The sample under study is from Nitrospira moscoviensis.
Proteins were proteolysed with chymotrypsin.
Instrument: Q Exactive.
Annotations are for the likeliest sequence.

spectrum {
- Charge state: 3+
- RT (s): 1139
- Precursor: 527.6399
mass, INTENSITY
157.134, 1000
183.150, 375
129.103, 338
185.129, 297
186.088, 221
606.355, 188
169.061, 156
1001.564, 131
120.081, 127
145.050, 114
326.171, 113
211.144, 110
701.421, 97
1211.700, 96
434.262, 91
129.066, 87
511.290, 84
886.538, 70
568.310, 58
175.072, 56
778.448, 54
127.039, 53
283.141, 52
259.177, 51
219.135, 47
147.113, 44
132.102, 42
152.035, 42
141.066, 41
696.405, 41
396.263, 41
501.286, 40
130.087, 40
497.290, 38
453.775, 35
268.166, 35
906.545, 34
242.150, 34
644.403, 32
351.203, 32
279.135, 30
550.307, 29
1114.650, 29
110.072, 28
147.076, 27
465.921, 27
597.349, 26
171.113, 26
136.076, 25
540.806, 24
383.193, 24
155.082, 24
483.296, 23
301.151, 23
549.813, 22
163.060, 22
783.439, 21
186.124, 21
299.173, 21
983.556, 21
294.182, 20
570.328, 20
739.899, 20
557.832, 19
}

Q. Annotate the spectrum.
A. y1 +L = 132.102, y2 +S = 219.135, y4 +KS = 434.262, y6 +PI = 644.403, y7 +G = 701.421, y9 +GK = 886.538, y10 +D = 1001.564, y10^2 = 501.286, y11 +I = 1114.650, y11^2 = 557.832, y12 +P = 1211.700, y12^2 = 606.355, b2 +AI = 185.129, b3 +G = 242.150, y10-H2O = 983.556, y12-H2O^2 = 597.349, a2 = 157.134, int(SS-CO) = 147.076, int(GP) = 155.082, int(IG) = 171.113, int(SS) = 175.072, int(PI-CO) = 183.150, int(GQ) = 186.088, int(GK) = 186.124, int(PI) = 211.144, int(GPI) = 268.166, int(GQP) = 283.141, int(IGQ) = 299.173, int(DGK) = 301.151, int(PID) = 326.171, int(PIDG) = 383.193, int(KGPI) = 396.263, int(PIDGK) = 511.290, int(PIDGKG) = 568.310

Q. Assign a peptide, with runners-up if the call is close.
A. AIGQPIDGKGPIKSSL
Estimated confidence: confident
Close rivals: nothing close

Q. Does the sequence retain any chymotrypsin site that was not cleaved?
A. No, none.